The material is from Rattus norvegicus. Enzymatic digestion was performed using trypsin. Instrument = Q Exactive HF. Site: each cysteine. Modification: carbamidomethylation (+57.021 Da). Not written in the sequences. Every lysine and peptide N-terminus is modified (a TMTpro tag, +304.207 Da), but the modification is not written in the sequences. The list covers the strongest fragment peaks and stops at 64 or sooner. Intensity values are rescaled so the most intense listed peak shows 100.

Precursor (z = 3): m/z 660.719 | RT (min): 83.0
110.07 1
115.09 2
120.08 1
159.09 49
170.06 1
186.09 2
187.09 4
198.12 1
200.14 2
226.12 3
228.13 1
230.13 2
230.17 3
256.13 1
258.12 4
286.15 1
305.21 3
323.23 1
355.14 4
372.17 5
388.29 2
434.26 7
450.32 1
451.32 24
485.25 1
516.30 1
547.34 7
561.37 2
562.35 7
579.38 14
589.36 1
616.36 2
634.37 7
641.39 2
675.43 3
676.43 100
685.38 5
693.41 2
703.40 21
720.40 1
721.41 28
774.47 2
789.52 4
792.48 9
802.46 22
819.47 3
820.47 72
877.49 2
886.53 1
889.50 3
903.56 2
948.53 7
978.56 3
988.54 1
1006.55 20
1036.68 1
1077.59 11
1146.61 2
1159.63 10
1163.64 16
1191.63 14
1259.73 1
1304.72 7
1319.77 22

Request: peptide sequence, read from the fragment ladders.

The uncharged mass of the precursor at m/z 660.719 (3+) is 1979.135 Da.

For the y series, read from the C-terminus and start from water plus a proton (19.018):
y1 451.32: +432.30 = K(+304.21)
y2 579.38: +128.06 = Q
y3 676.43: +97.05 = P
y4 789.52: +113.09 = L/I
y5 903.56: +114.04 = N
Subtract the last y ion from the whole peptide (MH+): 1076.58 = an unread stretch

b series, N-terminal residue first, counted from a proton (1.007):
b1 434.26: +433.25 = E with the terminal +304.21
b2 547.34: +113.08 = L/I
b3 634.37: +87.03 = S
b4 721.41: +87.04 = S
b5 820.47: +99.06 = V
b6 1006.55: +186.08 = W
b7 1077.59: +71.04 = A
b8 1191.63: +114.04 = N
b9 1304.72: +113.09 = L/I
Last b ion to MH+ minus water: 657.41 = an unread stretch

The matching peptide is EISSVWANLPQK; 1979.134 Da is its calculated mass. The masses do not tell L from I, so that choice is not read from the ladders.

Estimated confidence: 99%
Annotated peaks: 451.32 (y1), 579.38 (y2), 676.43 (y3), 789.52 (y4), 903.56 (y5), 434.26 (b1), 547.34 (b2), 634.37 (b3), 721.41 (b4), 820.47 (b5), 1006.55 (b6), 1077.59 (b7), 1191.63 (b8), 1304.72 (b9), 561.37 (y2-H2O), 562.35 (y2-NH3), 886.53 (y5-NH3), 616.36 (b3-H2O), 703.40 (b4-H2O), 802.46 (b5-H2O), 988.54 (b6-H2O), 693.41 (a4), 792.48 (a5), 978.56 (a6), 1163.64 (a8), 186.09 (int AN), 198.12 (int PQ-CO), 200.14 (int NL-CO), 226.12 (int PQ), 228.13 (int NL), 230.13 (int WA-CO), 258.12 (int WA), 286.15 (int VW), 372.17 (int WAN), 485.25 (int WANL), 159.09 (imm. W), 305.21 (tag ion)